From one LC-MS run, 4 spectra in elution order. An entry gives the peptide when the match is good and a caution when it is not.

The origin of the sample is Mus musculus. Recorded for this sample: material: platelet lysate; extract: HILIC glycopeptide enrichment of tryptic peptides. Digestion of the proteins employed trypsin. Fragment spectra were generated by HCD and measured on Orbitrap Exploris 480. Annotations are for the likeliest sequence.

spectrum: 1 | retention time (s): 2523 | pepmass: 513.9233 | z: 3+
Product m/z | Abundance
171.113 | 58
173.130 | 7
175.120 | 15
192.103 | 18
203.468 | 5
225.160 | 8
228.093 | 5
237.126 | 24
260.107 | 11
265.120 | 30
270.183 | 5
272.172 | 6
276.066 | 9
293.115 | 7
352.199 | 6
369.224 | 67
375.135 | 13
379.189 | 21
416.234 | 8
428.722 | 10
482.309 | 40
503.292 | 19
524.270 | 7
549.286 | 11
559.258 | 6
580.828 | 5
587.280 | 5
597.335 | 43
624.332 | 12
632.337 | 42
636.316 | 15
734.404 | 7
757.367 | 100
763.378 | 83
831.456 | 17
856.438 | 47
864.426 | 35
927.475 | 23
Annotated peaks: 734.404 y7 | 831.456 y8 | 416.234 y8 2+ | 524.270 y10 2+ | 624.332 y12 2+ | 293.115 b2 | 265.120 a2
Potential peptides: {"YESLTDPSKLDSGK": 0.70, "something unlisted": 0.30}
Further peaks fit a co-eluting peptide: YTMEINTR/2 at m/z 514.25, with 175.120 y1 | 503.292 y4 | 632.337 y5 | 763.378 y6 | 864.426 y7

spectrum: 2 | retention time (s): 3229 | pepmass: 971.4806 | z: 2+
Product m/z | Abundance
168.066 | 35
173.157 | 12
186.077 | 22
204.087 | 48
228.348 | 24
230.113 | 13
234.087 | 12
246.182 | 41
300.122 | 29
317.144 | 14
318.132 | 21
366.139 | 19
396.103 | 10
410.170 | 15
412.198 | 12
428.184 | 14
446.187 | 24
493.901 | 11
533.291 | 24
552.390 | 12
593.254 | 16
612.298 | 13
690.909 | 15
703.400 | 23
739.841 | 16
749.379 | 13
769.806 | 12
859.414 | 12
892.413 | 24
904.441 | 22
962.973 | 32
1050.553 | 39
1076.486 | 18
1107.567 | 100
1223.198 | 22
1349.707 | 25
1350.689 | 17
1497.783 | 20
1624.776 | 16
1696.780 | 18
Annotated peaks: 246.182 y2 | 533.291 y5 | 703.400 y7 | 1050.553 y10 | 1107.567 y11 | 1349.707 y13 | 318.132 b3 | 446.187 b4 | 593.254 b5 | 892.413 b8 | 1076.486 b10 | 1696.780 b16 | 300.122 b3-H2O | 428.184 b4-H2O | 739.841 b14-H2O 2+ | 962.973 precursor-NH3 2+ | 230.113 int TQ | 317.144 int STQ
Potential peptides: {"[Acetyl]-SSTQFNKGPSYGLSAEVK": 0.99}
Precursor mass error: -0.7 ppm; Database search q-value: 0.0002; Protein match: Calponin-2 (Cnn2, Q08093)

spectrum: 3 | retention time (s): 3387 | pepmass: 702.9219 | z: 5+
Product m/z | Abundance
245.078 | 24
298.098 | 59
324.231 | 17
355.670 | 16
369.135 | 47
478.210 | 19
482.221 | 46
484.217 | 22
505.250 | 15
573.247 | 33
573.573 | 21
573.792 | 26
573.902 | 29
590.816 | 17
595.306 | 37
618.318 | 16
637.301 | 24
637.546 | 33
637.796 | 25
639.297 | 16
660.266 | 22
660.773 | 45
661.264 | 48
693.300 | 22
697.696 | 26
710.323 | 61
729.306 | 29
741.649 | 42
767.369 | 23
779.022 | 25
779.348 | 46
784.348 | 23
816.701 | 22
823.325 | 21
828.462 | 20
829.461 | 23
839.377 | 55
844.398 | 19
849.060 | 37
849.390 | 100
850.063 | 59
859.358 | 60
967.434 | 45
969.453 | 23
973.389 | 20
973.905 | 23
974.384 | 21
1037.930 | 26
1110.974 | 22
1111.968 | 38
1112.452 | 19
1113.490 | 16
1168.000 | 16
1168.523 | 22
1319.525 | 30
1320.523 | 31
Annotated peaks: 478.210 y4 | 823.325 y7 | 1319.525 y11 | 660.266 y11 2+ | 973.389 y16 2+ | 1110.974 y18 2+ | 298.098 b2 | 369.135 b3 | 482.221 b4 | 595.306 b5 | 710.323 b6 | 355.670 b6 2+ | 839.377 b7 | 967.434 b8 | 484.217 b8 2+ | 324.231 int PLI | 1320.523 y11 M+1
Potential peptides: {"C[Carbamidomethyl]HAIIDEQPLIFKNDPYHPDHFNC[Carbamidomethyl]ANC[Carbamidomethyl]GK": 0.90}
Precursor mass error: +0.8 ppm; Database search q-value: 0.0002; Protein match: LIM and senescent cell antigen-like-containing domain protein 1 (Lims1, Q99JW4)

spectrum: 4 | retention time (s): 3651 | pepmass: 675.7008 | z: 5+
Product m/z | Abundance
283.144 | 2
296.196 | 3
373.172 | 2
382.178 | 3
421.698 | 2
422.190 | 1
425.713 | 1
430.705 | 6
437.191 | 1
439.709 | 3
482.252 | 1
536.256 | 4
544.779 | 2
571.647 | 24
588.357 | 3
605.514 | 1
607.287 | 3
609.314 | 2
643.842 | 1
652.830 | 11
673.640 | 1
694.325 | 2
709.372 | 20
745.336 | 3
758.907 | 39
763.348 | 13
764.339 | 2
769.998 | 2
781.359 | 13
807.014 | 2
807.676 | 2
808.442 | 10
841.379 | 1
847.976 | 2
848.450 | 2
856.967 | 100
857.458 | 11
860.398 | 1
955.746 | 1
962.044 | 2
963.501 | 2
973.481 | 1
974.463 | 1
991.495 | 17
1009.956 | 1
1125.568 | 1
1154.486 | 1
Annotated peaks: 841.379 y6 | 1009.956 y16 2+ | 673.640 y16 3+ | 1154.486 y18 2+ | 769.998 y18 3+ | 807.676 b20 3+
Potential peptides: {"TVYFAEEVQC[Carbamidomethyl]EGNSFHKSC[Carbamidomethyl]FLC[Carbamidomethyl]M[Oxidation]VC[Carbamidomethyl]KK": 0.60, "something unlisted": 0.40}